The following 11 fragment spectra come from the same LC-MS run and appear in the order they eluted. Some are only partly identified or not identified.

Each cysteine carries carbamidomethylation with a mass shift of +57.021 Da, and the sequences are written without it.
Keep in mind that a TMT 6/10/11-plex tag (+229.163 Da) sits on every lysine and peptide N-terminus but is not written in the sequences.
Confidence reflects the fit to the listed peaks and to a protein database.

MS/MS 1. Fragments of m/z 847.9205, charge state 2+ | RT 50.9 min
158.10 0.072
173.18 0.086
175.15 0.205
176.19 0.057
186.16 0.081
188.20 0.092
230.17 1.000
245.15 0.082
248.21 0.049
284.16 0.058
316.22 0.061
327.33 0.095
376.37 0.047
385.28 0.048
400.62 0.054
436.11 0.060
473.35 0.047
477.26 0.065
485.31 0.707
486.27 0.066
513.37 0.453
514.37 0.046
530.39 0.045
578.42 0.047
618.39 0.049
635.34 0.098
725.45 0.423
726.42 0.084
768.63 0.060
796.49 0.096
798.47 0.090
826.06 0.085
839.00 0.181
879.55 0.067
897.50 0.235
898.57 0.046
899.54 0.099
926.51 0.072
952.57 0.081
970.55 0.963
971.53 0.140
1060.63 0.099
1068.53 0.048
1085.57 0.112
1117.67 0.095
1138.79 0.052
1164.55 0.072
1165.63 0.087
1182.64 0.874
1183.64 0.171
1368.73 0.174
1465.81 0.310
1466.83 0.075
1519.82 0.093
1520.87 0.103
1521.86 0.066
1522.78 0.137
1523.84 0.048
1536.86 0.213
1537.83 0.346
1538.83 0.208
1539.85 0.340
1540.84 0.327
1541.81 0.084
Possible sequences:
1) PWPDATYGTGSASR	almost certain
Modifications: only the fixed ones; Organism: Homo sapiens; Measured neutral mass: 1693.826 Da; Stretches of unproven order: G10-S13
Peak annotations:
158.10 → y1-NH3
175.15 → y1
245.15 → y2-NH3
316.22 → y3-NH3
327.33 → b1
477.26 → y5
485.31 → a2
513.37 → b2
514.37 → b2 iso1
578.42 → y6
618.39 → y7-NH3
635.34 → y7
725.45 → b4
726.42 → b4 iso1
768.63 → a5
796.49 → b5
798.47 → y8
839.00 → precursor-H2O 2+
879.55 → b6-H2O
897.50 → b6
898.57 → b6 iso1
899.54 → y9
952.57 → y10-H2O
970.55 → y10
971.53 → y10 iso1
1060.63 → b7
1068.53 → y11-NH3
1085.57 → y11
1117.67 → b8
1164.55 → y12-H2O
1165.63 → y12-NH3
1182.64 → y12
1183.64 → y12 iso1
1368.73 → y13
1520.87 → b13
1521.86 → b13 iso1

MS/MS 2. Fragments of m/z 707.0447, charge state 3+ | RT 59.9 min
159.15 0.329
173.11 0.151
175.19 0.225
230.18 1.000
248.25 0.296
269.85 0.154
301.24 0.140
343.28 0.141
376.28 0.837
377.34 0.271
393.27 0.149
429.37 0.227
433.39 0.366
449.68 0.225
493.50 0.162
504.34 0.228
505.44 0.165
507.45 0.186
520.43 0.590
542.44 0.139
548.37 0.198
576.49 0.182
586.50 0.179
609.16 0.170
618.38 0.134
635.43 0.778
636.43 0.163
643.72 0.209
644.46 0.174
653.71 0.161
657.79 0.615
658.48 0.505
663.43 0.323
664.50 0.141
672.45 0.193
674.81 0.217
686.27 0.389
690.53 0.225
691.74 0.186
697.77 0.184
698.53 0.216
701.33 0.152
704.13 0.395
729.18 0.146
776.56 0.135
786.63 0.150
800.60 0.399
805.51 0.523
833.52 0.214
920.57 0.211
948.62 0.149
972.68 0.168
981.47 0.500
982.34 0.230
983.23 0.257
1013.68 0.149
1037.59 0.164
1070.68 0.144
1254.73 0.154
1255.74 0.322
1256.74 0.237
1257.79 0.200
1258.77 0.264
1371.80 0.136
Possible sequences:
1) NRPTSIS(+27.99)WDGLDSGK	highly likely
Modifications: formylation on S7; Organism: Homo sapiens; Measured neutral mass: 2118.112 Da; Stretches of unproven order: N1-T4, I6-S7
Peak annotations:
159.15 → W immonium
376.28 → y1
377.34 → y1 iso1
393.27 → b5 2+
433.39 → y2
507.45 → b7 2+
520.43 → y3
618.38 → y4-NH3
635.43 → y4
636.43 → y4 iso1
657.79 → b9 2+
686.27 → b10 2+
698.53 → b4
701.33 → precursor-H2O 3+
800.60 → b12 2+
805.51 → y6
920.57 → y7
1013.68 → b7
1371.80 → b10

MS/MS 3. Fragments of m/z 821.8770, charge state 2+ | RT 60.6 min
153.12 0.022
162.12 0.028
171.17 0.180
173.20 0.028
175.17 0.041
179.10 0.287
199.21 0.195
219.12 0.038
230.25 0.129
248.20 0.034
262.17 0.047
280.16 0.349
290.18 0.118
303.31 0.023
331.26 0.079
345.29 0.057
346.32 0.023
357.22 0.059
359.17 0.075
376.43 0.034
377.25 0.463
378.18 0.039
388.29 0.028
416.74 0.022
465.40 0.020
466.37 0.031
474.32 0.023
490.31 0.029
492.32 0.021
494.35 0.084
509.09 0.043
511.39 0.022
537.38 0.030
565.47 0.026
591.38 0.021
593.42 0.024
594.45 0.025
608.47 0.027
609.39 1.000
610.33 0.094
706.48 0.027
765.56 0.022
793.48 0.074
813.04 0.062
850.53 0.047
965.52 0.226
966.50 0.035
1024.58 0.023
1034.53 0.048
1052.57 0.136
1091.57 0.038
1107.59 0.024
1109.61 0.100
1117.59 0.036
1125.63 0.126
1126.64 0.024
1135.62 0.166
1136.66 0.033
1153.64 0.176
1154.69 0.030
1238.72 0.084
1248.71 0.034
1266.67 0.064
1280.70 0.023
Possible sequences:
1) TYDPSGDSTLPTC	almost certain
Modifications: only the fixed ones; Organism: Homo sapiens; Measured neutral mass: 1641.739 Da; Stretches of unproven order: S5-D7
Peak annotations:
162.12 → y1-NH3
179.10 → y1
262.17 → y2-H2O
280.16 → y2
303.31 → a1
331.26 → b1
359.17 → y3-H2O
377.25 → y3
378.18 → y3 iso1
466.37 → a2
490.31 → y4
494.35 → b2
609.39 → b3
610.33 → b3 iso1
706.48 → b4
765.56 → a5
813.04 → precursor-H2O 2+
965.52 → b7
966.50 → b7 iso1
1024.58 → a8
1052.57 → b8
1125.63 → a9
1135.62 → b9-H2O
1136.66 → b9-H2O iso1
1153.64 → b9
1154.69 → b9 iso1
1238.72 → a10
1248.71 → b10-H2O
1266.67 → b10

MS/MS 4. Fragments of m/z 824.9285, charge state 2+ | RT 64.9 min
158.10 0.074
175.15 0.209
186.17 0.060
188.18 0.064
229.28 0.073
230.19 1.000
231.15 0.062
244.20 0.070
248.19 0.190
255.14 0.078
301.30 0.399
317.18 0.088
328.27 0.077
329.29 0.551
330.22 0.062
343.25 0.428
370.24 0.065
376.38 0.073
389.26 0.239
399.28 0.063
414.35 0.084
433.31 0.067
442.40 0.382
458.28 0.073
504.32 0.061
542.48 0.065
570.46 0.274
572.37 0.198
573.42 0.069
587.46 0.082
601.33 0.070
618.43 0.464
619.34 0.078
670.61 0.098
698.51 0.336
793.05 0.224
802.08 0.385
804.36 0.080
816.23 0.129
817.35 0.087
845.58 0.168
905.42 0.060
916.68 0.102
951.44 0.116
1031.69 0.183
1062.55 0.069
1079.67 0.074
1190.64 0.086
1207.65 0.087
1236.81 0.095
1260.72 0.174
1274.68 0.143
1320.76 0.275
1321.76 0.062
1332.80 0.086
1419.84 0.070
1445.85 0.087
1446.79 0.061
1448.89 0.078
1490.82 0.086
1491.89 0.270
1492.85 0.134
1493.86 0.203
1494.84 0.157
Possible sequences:
1) VLQQFADNDVS(+27.99)R	highly likely
Modifications: formylation on S11; Organism: Homo sapiens; Measured neutral mass: 1647.842 Da; Stretches of unproven order: V10-S11
Peak annotations:
158.10 → y1-NH3
175.15 → y1
301.30 → a1
329.29 → b1
389.26 → y3
414.35 → a2
442.40 → b2
504.32 → y4
542.48 → a3
570.46 → b3
601.33 → y5-NH3
618.43 → y5
619.34 → y5 iso1
670.61 → a4
698.51 → b4
804.36 → y7
816.23 → precursor-H2O 2+
845.58 → b5
916.68 → b6
951.44 → y8
1031.69 → b7
1062.55 → y9-NH3
1079.67 → y9
1190.64 → y10-NH3
1207.65 → y10
1260.72 → b9
1320.76 → y11
1321.76 → y11 iso1

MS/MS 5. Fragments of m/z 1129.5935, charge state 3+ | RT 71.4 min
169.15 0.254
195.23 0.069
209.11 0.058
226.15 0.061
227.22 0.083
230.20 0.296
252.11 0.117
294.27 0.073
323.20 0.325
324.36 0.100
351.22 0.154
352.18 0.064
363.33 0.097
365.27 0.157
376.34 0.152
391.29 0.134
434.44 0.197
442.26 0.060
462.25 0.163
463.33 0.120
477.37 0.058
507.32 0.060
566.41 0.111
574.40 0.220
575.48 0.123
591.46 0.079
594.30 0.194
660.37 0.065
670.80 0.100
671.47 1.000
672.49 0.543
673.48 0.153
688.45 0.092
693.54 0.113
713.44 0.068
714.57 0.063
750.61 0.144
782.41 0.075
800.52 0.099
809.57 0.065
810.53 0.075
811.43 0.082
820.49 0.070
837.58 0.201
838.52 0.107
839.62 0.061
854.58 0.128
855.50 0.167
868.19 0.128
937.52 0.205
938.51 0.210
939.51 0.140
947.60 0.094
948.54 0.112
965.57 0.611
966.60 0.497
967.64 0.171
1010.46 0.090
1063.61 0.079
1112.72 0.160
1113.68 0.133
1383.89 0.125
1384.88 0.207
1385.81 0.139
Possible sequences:
1) YGGSVGSQPPPVAPEPGPVPSSPSQEPPTK at M+1	more likely than not
2) YGGSVGSQPPPVAPEPGPVPSSPSQ(+0.98)EPPTK	less likely
Organism: Homo sapiens; Measured neutral mass: 3385.759 Da (M+1 peak)
Peak annotations (best match):
365.27 → a1
376.34 → y1
477.37 → y2
507.32 → b3
566.41 → a4
574.40 → y3
594.30 → b4
671.47 → y4
672.49 → y4 iso1
693.54 → b5
750.61 → b6
800.52 → y5
809.57 → a7
820.49 → b7-NH3
837.58 → b7
838.52 → b7 iso1
937.52 → a8
947.60 → b8-H2O
948.54 → b8-NH3
965.57 → b8
1112.72 → y8
1113.68 → y8 iso1
1383.89 → y11

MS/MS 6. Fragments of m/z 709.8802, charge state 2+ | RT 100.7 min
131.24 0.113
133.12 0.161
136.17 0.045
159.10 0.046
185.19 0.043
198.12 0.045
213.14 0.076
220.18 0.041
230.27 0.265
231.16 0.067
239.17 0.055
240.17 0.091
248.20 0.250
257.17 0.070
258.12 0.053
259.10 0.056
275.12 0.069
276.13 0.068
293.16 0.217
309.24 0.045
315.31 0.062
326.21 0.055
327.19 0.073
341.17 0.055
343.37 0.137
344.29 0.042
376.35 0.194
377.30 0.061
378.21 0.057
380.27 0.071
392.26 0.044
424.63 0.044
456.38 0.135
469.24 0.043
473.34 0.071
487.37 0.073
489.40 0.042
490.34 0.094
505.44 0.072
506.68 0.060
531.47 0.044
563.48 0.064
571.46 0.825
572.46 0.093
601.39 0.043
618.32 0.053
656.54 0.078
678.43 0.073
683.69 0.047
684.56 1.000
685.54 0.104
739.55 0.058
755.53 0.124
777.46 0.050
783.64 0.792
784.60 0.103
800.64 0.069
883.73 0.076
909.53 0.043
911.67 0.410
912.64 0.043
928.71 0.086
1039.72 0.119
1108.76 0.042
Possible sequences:
1) LLDLVQQSCN	almost certain
Modifications: only the fixed ones; Organism: Homo sapiens; Measured neutral mass: 1417.746 Da; Stretches of unproven order: none
Peak annotations:
133.12 → y1
275.12 → y2-H2O
293.16 → y2
315.31 → a1
343.37 → b1
380.27 → y3
456.38 → b2
490.34 → y4-H2O
571.46 → b3
572.46 → b3 iso1
618.32 → y5-H2O
656.54 → a4
684.56 → b4
685.54 → b4 iso1
755.53 → a5
783.64 → b5
784.60 → b5 iso1
911.67 → b6
912.64 → b6 iso1
1039.72 → b7
1108.76 → b8-H2O

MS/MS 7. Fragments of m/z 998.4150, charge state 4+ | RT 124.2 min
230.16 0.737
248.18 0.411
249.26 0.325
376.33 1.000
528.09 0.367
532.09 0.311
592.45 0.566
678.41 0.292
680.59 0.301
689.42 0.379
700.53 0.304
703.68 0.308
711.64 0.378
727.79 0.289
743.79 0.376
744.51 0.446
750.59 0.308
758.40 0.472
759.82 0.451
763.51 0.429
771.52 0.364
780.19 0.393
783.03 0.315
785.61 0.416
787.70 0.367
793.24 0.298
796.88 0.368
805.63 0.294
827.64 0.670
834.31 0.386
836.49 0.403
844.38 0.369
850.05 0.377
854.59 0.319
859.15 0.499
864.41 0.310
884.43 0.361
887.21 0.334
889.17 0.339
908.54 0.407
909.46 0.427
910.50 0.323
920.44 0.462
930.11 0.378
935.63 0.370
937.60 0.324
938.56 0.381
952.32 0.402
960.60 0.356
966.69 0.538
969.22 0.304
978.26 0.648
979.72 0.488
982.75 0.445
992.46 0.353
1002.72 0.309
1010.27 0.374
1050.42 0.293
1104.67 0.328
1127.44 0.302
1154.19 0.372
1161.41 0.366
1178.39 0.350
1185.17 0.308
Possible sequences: unidentified
Measured neutral mass: 3989.631 Da

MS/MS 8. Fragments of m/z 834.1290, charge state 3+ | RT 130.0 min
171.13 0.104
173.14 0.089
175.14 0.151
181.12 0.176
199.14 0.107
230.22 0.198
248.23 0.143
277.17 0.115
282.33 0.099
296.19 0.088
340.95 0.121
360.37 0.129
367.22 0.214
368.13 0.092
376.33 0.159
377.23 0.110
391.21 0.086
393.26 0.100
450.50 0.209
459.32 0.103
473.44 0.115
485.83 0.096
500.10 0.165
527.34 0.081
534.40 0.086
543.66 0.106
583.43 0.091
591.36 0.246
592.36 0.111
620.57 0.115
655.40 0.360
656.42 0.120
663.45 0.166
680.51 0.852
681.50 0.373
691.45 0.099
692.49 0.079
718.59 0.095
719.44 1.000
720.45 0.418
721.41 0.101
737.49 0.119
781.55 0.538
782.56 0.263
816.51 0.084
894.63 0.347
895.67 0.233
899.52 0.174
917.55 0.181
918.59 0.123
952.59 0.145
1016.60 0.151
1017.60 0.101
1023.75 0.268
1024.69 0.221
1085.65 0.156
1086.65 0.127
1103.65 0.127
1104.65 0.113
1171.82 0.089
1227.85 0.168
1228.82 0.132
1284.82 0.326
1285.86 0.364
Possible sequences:
1) M(+15.99)S(+27.99)VQPTVSLGGFEITPPVVLR	highly likely
Modifications: oxidation on M1 and formylation on S2; Organism: Homo sapiens; Measured neutral mass: 2499.365 Da; Stretches of unproven order: M1-V3, G11-F12, P17-L20
Peak annotations:
175.14 → y1
340.95 → y6 2+
583.43 → y5
591.36 → b3
592.36 → b3 iso1
663.45 → y6-NH3
680.51 → y6
681.50 → y6 iso1
691.45 → a4
719.44 → b4
720.45 → b4 iso1
781.55 → y7
782.56 → y7 iso1
816.51 → b5
894.63 → y8
895.67 → y8 iso1
899.52 → b6-H2O
917.55 → b6
918.59 → b6 iso1
1016.60 → b7
1017.60 → b7 iso1
1023.75 → y9
1024.69 → y9 iso1
1085.65 → b8-H2O
1103.65 → b8
1227.85 → y11
1228.82 → y11 iso1
1284.82 → y12

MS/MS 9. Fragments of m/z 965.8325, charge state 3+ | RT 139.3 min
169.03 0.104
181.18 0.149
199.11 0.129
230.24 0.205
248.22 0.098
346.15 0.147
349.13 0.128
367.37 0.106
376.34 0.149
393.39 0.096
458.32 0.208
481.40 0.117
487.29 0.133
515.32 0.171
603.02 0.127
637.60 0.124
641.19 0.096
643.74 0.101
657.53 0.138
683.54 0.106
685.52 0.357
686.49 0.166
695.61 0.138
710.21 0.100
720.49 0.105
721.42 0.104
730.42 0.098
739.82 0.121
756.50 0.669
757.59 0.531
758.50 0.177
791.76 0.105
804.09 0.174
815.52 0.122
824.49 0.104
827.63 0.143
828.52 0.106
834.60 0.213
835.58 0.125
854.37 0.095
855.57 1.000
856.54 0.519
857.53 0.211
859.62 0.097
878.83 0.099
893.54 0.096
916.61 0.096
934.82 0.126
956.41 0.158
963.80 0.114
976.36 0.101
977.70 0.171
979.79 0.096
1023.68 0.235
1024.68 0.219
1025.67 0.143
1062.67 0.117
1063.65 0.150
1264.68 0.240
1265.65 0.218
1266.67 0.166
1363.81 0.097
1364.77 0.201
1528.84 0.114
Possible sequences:
1) DGLGLAVPAPTFYVSDVENYVGPER at M+1	almost certain
Modifications: only the fixed ones; Organism: Homo sapiens; Measured neutral mass: 2894.476 Da (M+1 peak); Stretches of unproven order: D1-L3, G4-L5, P8-A9, P10-Y13, V17-E18, Y20-V21, G22-R25
Peak annotations:
458.32 → y4
487.29 → a3
515.32 → b3
657.53 → a5
685.52 → b5
686.49 → b5 iso1
720.49 → y6
756.50 → b6
827.63 → a7
834.60 → y7
835.58 → y7 iso1
855.57 → b7
856.54 → b7 iso1
859.62 → b15 2+
1023.68 → b9
1062.67 → y9
1264.68 → y11
1265.65 → y11 iso1
1363.81 → y12

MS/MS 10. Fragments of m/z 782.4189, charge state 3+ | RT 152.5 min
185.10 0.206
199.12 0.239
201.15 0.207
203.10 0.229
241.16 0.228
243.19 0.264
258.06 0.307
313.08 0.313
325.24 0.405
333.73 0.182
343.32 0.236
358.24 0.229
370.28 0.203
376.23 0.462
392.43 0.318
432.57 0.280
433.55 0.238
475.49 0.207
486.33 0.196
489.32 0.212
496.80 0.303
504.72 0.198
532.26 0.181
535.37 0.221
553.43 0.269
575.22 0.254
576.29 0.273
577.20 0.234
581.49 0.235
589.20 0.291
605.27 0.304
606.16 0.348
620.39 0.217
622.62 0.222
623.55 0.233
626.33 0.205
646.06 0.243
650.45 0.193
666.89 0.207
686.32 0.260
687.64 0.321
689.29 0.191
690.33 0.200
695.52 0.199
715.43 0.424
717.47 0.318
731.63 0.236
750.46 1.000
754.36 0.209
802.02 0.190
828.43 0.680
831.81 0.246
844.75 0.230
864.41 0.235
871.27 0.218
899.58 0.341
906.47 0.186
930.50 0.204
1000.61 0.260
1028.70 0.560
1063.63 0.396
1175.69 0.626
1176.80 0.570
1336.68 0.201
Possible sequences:
1) M(+15.99)SASQLEALCPQVINAALAL	highly likely
Modifications: oxidation on M1; Organism: Homo sapiens; Measured neutral mass: 2344.235 Da; Stretches of unproven order: M1-A3, S4-Q5, L6-A8, L9-C10, Q12-L18, A19-L20
Peak annotations:
203.10 → y2
535.37 → b3
717.47 → b11 2+
750.46 → b5
1063.63 → b8
1336.68 → b10

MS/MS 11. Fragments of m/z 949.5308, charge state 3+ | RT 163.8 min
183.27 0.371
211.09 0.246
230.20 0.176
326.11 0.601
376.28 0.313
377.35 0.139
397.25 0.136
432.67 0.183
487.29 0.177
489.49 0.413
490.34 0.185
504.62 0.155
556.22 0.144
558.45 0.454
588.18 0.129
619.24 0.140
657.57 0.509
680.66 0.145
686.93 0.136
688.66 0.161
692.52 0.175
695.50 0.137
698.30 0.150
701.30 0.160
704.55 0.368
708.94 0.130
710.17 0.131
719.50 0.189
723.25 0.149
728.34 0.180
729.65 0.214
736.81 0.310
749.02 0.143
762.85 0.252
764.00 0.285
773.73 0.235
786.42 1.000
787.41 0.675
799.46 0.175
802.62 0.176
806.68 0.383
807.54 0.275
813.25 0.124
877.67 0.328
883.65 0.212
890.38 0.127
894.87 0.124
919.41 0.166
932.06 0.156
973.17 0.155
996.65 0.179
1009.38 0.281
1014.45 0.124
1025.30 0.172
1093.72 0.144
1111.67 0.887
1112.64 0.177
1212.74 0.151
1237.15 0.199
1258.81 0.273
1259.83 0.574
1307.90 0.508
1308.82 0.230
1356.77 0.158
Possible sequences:
1) ADAAVEPIDFPIAPVYAASMVLK	almost certain
Modifications: only the fixed ones; Organism: Homo sapiens; Measured neutral mass: 2845.571 Da; Stretches of unproven order: A1-A3, D9-F10, P11-A13, P14-A17, M20-V21
Peak annotations:
376.28 → y1
487.29 → b3
489.49 → y2
490.34 → y2 iso1
558.45 → b4
657.57 → b5
719.50 → y4
786.42 → b6
806.68 → y5
877.67 → y6
883.65 → b7
996.65 → b8
1093.72 → b9-H2O or y8-H2O
1111.67 → b9 or y8
1258.81 → b10
1307.90 → y10
1308.82 → y10 iso1

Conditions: Sampled organism(s): Homo sapiens. Cleavage enzyme: trypsin. The fragmentation method was HCD, and the measurements were made on Orbitrap Fusion. Low-resolution MS/MS; allow 0.5 m/z on fragment masses.